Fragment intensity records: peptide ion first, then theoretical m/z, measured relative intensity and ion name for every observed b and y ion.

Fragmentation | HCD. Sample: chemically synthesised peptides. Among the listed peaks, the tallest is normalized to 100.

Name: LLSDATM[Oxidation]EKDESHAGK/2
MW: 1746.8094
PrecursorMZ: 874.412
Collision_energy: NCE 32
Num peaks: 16
147.113 14 y1
204.134 30 y2
227.175 57 b2
275.171 78 y3
628.305 61 y6
660.298 39 y12 2+
737.330 52 b13 2+
743.332 54 y7
761.328 100 y14 2+
772.849 27 b14 2+
801.359 27 b15 2+
817.870 26 y15 2+
871.427 33 y8
1000.469 41 y9
1147.505 32 y10
1249.562 37 b11

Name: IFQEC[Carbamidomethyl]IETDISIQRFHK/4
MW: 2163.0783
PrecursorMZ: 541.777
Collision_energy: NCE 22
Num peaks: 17
147.113 15 y1
261.160 9 b2
389.218 6 b3
415.563 8 y10 3+
458.262 10 y7 2+
496.272 4 y12 3+
514.804 16 y8 2+
518.261 11 b4
549.615 3 y13 3+
572.317 25 y9 2+
622.841 100 y10 2+
635.316 6 y15 3+
678.292 26 b5
687.362 97 y11 2+
743.904 16 y12 2+
791.376 11 b6
920.418 2 b7

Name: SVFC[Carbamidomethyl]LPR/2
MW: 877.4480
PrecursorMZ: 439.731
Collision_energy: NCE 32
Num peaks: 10
175.119 5 y1
187.108 16 b2
272.172 15 y2
273.147 2 y4 2+
334.176 1 b3
346.681 8 y5 2+
385.256 23 y3
545.286 45 y4
692.355 100 y5
791.423 1 y6

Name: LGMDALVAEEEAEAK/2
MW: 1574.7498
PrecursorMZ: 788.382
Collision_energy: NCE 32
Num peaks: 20
147.113 17 y1
171.113 12 b2
218.150 13 y2
302.153 5 b3
347.193 9 y3
417.180 19 b4
418.230 18 y4
488.217 29 b5
547.272 14 y5
601.301 14 b6
676.315 15 y6
700.370 6 b7
805.357 27 y7
876.395 100 y8
975.463 86 y9
1088.547 35 y10
1159.584 17 y11
1274.611 15 y12
1405.651 2 y13
1462.673 7 y14

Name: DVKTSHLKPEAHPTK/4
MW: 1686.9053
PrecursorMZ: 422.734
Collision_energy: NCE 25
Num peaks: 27
147.113 9 y1
173.110 11 y3 2+
215.103 12 b2
248.160 6 y2
277.158 34 y5 2+
334.672 12 b6 2+
340.866 6 y9 3+
345.213 48 y3
386.552 5 y10 3+
390.206 40 y7 2+
391.214 7 b7 2+
448.574 27 b12 3+
449.246 41 y12 3+
454.253 15 y8 2+
455.261 12 b8 2+
491.944 100 y13 3+
510.795 10 y9 2+
514.607 6 b14 3+
568.309 18 b10 2+
579.325 5 y10 2+
603.828 7 b11 2+
622.841 4 y11 2+
668.336 12 b6
672.357 14 b12 2+
673.365 17 y12 2+
779.405 17 y7
781.420 6 b7

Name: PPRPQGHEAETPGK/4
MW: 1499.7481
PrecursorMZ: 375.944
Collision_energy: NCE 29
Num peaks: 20
147.113 14 y1
151.097 6 y3 2+
204.134 18 y2
257.473 6 b7 3+
300.488 24 b8 3+
301.187 63 y3
324.167 15 b9 3+
367.181 14 b10 3+
385.706 57 b7 2+
400.863 9 b11 3+
436.221 5 y12 3+
450.228 39 b8 2+
468.572 100 y13 3+
485.746 26 b9 2+
531.277 11 y5
550.268 35 b10 2+
600.791 15 b11 2+
602.314 10 y6
633.347 4 b6
731.357 7 y7

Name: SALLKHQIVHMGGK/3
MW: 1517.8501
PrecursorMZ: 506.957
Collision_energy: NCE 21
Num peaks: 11
131.081 14 y3 2+
147.113 10 y1
159.076 28 b2
272.160 7 b3
389.732 12 b7 2+
435.237 27 y8 2+
446.274 12 b8 2+
567.814 12 y10 2+
624.356 66 y11 2+
628.324 45 y6
680.898 100 y12 2+

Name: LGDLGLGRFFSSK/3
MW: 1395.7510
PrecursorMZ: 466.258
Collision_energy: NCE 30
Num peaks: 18
147.113 12 y1
171.113 13 b2
234.145 8 y2
286.140 21 b3
321.177 7 y3
414.722 2 y7 2+
456.245 1 b5
468.245 3 y4
471.264 6 y8 2+
499.775 36 y9 2+
556.317 41 y10 2+
613.830 27 y11 2+
615.314 3 y5
642.341 100 y12 2+
828.436 15 y7
941.520 4 y8
998.542 18 y9
1111.626 1 y10

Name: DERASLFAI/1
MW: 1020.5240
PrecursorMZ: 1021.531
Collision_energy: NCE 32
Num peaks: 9
245.077 3 b2
401.178 9 b3
472.215 3 b4
559.247 3 b5
672.331 5 b6
777.462 20 y7
819.400 7 b7
890.437 8 b8
906.504 100 y8

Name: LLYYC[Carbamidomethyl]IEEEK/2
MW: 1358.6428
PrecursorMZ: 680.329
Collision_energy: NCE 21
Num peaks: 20
147.113 2 y1
227.175 54 b2
276.155 4 y2
390.239 19 b3
405.198 5 y3
485.713 2 y7 2+
534.241 8 y4
553.302 5 b4
567.245 58 y8 2+
623.787 8 y9 2+
647.325 7 y5
713.333 3 b5
807.355 27 y6
826.417 2 b6
955.459 3 b7
970.419 49 y7
1084.502 2 b8
1133.482 100 y8
1213.545 2 b9
1246.566 7 y9

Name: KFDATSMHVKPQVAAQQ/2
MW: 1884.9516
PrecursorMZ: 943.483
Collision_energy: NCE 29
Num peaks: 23
147.076 55 y1
275.135 41 y2
346.172 15 y3
391.198 30 b3
417.209 13 y4
462.235 15 b4
516.278 10 y5
650.314 15 b6
685.848 12 b12 2+
735.382 37 b13 2+
741.389 78 y7
770.901 37 b14 2+
781.355 24 b7
805.901 11 y15 2+
806.419 57 b15 2+
869.484 65 y8
870.448 99 b16 2+
879.436 37 y16 2+
918.414 48 b8
968.552 15 y9
1017.482 100 b9
1105.611 20 y10
1145.577 66 b10